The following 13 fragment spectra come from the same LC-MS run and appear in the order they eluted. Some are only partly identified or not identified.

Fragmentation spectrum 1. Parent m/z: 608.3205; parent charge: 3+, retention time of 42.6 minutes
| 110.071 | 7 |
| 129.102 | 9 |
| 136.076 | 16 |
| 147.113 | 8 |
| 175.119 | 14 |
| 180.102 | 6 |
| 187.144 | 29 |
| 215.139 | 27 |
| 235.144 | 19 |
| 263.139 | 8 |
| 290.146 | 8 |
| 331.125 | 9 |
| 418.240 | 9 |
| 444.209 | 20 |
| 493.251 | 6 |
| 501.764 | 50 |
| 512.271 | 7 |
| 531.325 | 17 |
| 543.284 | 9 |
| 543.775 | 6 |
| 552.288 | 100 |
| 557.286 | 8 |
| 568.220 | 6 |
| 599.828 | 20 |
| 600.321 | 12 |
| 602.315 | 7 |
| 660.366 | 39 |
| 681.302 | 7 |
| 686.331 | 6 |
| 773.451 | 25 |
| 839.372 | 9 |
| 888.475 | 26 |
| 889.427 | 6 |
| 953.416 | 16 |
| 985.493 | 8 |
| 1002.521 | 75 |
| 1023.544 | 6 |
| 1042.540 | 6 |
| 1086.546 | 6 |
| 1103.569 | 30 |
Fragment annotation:
147.11: y1
1023.54: y8
512.27: y8²⁺
686.33: b6
129.10: y1-H2O
602.32: p-NH3³⁺
110.07: immonium H
136.08: immonium Y
Proposed sequence: GQTVHYLPPYRPEHK as its M+1 isotope
Confidence: unlikely

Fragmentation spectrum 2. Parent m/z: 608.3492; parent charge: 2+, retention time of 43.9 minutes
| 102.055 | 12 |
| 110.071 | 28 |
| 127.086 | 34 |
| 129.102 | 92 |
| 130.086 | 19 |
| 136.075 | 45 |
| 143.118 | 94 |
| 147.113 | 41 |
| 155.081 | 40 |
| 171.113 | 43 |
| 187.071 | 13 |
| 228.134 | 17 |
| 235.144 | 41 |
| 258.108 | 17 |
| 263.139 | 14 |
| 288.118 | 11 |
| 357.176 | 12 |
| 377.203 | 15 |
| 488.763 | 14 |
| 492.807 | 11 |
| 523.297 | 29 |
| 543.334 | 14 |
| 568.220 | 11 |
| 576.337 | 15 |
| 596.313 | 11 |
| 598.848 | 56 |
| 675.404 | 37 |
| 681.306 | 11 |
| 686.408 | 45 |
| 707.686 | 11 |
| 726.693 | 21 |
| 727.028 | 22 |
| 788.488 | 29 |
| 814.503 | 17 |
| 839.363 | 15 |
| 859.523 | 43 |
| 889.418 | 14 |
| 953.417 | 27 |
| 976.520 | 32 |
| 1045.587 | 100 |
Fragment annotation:
147.11: y1
377.20: y3
686.41: y6
814.50: y7
492.81: y9²⁺
543.33: y10²⁺
288.12: b3
129.10: y1-H2O
130.09: y1-NH3
102.06: a1
598.85: p-H2O²⁺
Proposed sequence: ETGLKPVITEK as its M+1 isotope
Confidence: probable

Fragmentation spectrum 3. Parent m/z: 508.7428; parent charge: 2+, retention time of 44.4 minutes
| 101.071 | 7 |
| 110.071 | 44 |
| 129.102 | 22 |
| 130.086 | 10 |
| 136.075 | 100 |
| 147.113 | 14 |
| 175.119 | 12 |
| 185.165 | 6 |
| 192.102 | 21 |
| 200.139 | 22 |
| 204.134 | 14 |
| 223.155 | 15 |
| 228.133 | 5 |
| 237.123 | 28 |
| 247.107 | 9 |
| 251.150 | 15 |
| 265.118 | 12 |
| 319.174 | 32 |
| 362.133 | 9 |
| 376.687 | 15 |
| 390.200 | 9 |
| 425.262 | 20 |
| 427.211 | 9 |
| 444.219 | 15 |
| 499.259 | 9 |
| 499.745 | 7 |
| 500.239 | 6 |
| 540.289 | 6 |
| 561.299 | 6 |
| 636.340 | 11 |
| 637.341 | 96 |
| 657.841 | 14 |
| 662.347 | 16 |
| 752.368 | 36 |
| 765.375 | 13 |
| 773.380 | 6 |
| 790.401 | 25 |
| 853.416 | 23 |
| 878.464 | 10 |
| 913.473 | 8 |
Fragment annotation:
175.12: y1
425.26: y3
540.29: y4
637.34: y5
319.17: y5²⁺
752.37: y6
376.69: y6²⁺
853.42: y7
427.21: y7²⁺
265.12: b2
247.11: b2-H2O
362.13: b3-H2O
237.12: a2
223.16: internal-HL-CO
251.15: internal-HL
110.07: immonium H
136.08: immonium Y
Proposed sequence: YTDPDHLR
Confidence: confident

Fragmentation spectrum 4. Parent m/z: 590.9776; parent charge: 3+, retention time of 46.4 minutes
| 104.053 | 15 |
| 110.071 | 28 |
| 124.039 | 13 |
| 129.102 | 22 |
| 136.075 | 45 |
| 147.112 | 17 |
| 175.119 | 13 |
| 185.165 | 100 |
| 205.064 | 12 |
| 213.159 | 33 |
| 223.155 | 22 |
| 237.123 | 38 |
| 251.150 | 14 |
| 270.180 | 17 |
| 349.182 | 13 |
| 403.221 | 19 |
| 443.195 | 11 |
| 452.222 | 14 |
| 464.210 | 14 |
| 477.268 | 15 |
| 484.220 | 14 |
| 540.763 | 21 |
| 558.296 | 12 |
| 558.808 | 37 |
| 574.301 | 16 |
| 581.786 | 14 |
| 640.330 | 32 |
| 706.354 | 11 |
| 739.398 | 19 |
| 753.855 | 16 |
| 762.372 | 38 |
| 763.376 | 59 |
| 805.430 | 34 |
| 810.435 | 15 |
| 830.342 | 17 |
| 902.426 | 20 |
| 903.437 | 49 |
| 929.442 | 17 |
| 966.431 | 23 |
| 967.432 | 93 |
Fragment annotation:
175.12: y1
805.43: y7
403.22: y7²⁺
110.07: immonium H
136.08: immonium Y
Proposed sequence: KADSVISYTPEAHPVR as its M+1 isotope
Confidence: unlikely

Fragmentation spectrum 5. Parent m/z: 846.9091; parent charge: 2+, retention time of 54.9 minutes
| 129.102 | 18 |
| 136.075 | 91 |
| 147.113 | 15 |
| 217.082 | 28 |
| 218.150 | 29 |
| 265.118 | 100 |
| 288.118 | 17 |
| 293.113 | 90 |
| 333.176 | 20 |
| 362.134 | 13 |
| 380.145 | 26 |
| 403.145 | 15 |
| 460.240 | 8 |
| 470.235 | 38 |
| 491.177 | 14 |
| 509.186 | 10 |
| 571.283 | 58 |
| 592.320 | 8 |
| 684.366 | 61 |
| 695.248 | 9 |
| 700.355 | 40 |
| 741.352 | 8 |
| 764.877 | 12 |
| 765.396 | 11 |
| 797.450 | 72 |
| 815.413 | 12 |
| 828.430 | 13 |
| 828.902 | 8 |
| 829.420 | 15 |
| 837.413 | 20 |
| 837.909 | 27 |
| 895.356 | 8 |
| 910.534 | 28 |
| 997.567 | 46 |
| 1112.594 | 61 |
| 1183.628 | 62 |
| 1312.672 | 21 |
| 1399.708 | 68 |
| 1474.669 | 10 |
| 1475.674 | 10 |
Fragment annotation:
147.11: y1
218.15: y2
333.18: y3
470.24: y4
571.28: y5
684.37: y6
797.45: y7
910.53: y8
997.57: y9
1112.59: y10
1183.63: y11
592.32: y11²⁺
1312.67: y12
1399.71: y13
700.36: y13²⁺
764.88: y14²⁺
293.11: b2
380.15: b3
509.19: b4
695.25: b6
1474.67: b13
129.10: y1-H2O
362.13: b3-H2O
491.18: b4-H2O
265.12: a2
217.08: internal-ES
288.12: internal-SEA
403.15: internal-SEAD
136.08: immonium Y
1475.67: b13 iso1
Proposed sequence: YESEADSIILTHDAK as its M+1 isotope
Confidence: confident

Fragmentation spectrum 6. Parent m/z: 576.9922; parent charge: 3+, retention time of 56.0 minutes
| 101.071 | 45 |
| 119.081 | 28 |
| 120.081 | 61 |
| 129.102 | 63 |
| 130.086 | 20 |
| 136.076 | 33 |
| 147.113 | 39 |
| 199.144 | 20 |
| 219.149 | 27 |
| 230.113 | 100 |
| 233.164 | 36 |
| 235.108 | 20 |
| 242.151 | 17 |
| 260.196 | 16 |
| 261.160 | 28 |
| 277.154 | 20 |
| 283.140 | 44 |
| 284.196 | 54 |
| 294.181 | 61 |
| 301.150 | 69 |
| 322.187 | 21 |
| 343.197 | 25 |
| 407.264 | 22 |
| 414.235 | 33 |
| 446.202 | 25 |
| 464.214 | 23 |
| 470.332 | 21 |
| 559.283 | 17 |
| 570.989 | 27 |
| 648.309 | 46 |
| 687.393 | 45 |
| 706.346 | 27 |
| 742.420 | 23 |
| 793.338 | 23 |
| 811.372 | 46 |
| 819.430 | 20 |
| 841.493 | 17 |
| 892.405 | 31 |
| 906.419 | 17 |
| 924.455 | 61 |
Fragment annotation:
147.11: y1
260.20: y2
470.33: y4
687.39: y12²⁺
129.10: y1-H2O
130.09: y1-NH3
101.07: a1
570.99: p-H2O³⁺
120.08: immonium F
Proposed sequence: QNIN[+0.9840]GDKFNVKPILK
Confidence: possible
Could also be: QNINGDKFN[+0.9840]VKPILK (unlikely)
The doubt is over which residue is modified.

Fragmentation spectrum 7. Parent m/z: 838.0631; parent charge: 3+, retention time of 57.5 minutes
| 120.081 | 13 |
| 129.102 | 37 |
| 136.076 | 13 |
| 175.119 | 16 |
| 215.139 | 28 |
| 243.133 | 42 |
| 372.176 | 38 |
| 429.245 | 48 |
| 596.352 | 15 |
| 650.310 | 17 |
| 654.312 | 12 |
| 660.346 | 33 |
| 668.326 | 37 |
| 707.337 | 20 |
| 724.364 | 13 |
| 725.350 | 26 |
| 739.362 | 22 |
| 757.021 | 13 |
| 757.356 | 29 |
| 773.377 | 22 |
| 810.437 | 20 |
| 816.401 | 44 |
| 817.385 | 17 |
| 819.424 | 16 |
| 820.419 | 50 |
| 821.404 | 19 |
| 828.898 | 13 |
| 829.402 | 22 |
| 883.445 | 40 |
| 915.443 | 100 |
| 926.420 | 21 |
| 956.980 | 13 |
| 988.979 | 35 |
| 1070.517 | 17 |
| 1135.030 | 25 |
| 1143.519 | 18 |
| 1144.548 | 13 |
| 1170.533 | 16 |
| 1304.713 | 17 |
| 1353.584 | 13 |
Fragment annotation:
175.12: y1
660.35: y5
817.39: y13²⁺
915.44: y15²⁺
988.98: y16²⁺
1070.52: y17²⁺
1135.03: y18²⁺
757.02: y18³⁺
243.13: b2
372.18: b3
926.42: b15²⁺
596.35: y5-CH4SO
883.45: y15-CH4SO²⁺
956.98: y16-CH4SO²⁺
215.14: a2
816.40: p-CH4SO³⁺
120.08: immonium F
136.08: immonium Y
757.36: y18³⁺ iso1
Proposed sequence: IEEYFPVKDENTDRDPM[+15.9949]LQR as its M+1 isotope
Confidence: probable

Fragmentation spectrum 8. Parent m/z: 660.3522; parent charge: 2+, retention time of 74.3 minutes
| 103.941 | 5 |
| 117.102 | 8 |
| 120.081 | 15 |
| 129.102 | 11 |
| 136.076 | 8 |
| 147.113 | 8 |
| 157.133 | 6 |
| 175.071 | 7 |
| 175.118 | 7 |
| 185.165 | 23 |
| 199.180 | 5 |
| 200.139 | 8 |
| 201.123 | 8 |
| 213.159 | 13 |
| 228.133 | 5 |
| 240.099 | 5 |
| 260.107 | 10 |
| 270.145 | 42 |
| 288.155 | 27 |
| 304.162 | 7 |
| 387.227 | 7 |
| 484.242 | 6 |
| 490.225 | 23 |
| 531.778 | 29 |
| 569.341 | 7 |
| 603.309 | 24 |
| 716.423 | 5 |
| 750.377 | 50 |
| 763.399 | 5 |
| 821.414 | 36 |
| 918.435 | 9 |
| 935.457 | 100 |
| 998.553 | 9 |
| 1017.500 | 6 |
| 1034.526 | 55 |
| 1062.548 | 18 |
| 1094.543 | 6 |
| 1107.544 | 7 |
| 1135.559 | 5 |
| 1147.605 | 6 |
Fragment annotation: -
Proposed sequence: unidentified

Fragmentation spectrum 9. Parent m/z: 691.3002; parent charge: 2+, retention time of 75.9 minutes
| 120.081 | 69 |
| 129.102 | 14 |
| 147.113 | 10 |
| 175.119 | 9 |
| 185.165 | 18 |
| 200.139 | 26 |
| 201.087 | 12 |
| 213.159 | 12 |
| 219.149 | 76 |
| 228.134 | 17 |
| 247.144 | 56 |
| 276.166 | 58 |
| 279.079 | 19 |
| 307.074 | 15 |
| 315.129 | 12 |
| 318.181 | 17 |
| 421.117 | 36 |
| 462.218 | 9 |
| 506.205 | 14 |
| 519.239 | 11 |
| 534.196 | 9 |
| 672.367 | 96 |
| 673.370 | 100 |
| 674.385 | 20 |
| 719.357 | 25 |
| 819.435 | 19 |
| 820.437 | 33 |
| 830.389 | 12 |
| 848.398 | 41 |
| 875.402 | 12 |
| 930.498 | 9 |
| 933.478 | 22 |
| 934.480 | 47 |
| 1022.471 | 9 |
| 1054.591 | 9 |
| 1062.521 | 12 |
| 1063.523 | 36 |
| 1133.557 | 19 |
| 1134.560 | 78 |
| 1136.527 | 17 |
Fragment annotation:
147.11: y1
519.24: y4
719.36: y6
848.40: y7
307.07: b2
421.12: b3
534.20: b4
129.10: y1-H2O
830.39: y7-H2O
279.08: a2
506.21: a4
Proposed sequence: C[+39.9949]YNIETVEDQK
Confidence: likely

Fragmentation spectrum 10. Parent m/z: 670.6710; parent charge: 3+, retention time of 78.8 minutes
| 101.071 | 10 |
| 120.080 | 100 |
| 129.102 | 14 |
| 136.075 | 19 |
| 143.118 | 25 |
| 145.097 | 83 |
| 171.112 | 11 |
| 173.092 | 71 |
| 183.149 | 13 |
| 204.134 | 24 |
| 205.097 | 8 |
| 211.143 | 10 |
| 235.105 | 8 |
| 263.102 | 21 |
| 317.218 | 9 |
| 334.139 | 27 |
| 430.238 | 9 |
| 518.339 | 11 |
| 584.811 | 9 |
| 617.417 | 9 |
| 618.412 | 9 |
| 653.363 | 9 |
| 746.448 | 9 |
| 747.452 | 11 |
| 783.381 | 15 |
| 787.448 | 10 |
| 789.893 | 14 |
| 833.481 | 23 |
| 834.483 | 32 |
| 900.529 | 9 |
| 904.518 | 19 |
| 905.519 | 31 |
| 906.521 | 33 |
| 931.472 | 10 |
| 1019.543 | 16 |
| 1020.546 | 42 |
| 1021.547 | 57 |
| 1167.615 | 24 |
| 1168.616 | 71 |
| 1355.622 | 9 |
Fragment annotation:
430.24: y7²⁺
789.89: y13²⁺
171.11: b2
143.12: a2
101.07: immonium Q
120.08: immonium F
Proposed sequence: GLNFDEKEAFVIETNQR
Confidence: unlikely
Could also be: EQIGDWNYSIGGNLTTIK as its M+1 isotope (unlikely); GLNFDETDAFIVEKPTGR as its M+1 isotope (unlikely)
More than one sequence is compatible with the scan.

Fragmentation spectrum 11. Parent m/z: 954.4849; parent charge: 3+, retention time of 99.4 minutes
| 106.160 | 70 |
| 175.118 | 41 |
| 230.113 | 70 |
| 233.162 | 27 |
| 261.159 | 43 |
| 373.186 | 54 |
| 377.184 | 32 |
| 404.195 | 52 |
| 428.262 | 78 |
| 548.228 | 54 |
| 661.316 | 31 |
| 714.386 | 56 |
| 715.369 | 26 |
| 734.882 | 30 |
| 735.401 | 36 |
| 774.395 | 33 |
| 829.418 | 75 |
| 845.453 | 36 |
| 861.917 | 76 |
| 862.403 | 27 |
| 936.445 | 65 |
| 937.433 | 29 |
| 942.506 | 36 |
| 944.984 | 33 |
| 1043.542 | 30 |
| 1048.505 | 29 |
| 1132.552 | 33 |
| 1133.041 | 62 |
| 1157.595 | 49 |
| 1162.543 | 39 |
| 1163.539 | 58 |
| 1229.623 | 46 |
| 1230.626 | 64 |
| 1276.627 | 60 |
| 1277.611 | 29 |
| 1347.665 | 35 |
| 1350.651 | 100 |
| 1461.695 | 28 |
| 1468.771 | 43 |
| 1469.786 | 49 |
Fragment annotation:
175.12: y1
428.26: y4
714.39: y7
829.42: y8
942.51: y9
1043.54: y10
1157.60: y11
1468.77: y14
734.88: y14²⁺
230.11: b2
377.18: b3
845.45: b7
1469.79: y14 iso1
Proposed sequence: TQFIQNISAQMEPTLNTLDGTQPGVR as its M+2 isotope
Confidence: probable

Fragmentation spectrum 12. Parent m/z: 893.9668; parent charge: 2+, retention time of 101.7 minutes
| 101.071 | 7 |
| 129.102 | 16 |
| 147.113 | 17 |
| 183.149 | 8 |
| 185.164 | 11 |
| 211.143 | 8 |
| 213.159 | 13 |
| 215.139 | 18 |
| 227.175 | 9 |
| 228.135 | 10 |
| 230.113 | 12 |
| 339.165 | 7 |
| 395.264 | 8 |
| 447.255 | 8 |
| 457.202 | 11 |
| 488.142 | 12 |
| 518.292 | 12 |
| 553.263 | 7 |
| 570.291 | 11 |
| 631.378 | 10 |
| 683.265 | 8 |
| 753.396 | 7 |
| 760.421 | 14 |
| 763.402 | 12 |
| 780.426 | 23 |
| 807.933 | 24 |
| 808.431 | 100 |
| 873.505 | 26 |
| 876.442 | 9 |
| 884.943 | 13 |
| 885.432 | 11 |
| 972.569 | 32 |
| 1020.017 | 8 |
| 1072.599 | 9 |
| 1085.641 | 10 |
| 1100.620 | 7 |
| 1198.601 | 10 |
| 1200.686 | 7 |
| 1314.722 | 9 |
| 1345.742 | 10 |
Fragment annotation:
147.11: y1
447.26: y4
518.29: y5
631.38: y6
760.42: y7
873.51: y8
972.57: y9
1085.64: y10
1200.69: y11
1314.72: y12
129.10: y1-H2O
763.40: y14-H2O²⁺
339.17: b3-H2O
683.27: b6-H2O
215.14: a2
884.94: p-NH3²⁺
457.20: internal-INDN
Proposed sequence: EINDNDIVLEIASNVK as its M+1 isotope
Confidence: confident

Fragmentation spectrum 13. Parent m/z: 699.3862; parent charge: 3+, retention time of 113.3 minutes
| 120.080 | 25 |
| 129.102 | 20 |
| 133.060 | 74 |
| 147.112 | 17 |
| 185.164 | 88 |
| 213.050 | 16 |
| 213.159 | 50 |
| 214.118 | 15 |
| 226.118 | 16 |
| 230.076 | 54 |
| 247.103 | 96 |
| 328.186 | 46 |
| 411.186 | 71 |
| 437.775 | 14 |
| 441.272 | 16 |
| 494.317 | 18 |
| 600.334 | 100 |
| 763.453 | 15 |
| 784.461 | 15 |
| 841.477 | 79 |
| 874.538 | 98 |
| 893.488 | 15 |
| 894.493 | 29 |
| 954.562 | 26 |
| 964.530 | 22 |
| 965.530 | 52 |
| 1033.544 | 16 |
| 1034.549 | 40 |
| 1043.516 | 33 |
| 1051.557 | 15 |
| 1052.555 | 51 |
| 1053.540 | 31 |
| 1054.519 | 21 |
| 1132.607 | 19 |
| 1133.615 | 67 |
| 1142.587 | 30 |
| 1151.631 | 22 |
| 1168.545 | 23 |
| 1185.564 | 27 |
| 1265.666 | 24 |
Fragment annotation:
147.11: y1
600.33: y5
784.46: y7
841.48: y8
954.56: y9
1043.52: b11
1142.59: b12
129.10: y1-H2O
226.12: internal-PGA
230.08: internal-GN[+0.9840]G
120.08: immonium F
Proposed sequence: IGN[+0.9840]GNTIFPGAVIGAIPQDLK
Confidence: possible
Could also be: IGNGN[+0.9840]TIFPGAVIGAIPQDLK (unlikely)
The doubt is over which residue is modified.

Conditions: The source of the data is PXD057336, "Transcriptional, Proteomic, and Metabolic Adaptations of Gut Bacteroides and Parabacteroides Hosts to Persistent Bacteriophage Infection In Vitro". The study asks how gut Bacteroides and Parabacteroides hosts adapt to persistent phage infection (crAss-like and other phages), allowing phage and host to coexist. Four phage-host pairs were serially co-cultured with phage, or without phage as controls, for 5 days in FAB medium, with 4 biological replicates each. Cell pellets and culture supernatants were collected at mid-log phase on day 5 for proteomics. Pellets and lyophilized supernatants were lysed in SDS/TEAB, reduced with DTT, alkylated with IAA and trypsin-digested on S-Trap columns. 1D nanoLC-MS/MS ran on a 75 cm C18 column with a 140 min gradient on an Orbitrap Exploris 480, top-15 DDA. Digestion protease: trypsin. Spectra from Orbitrap Exploris 480, fragmentation method HCD.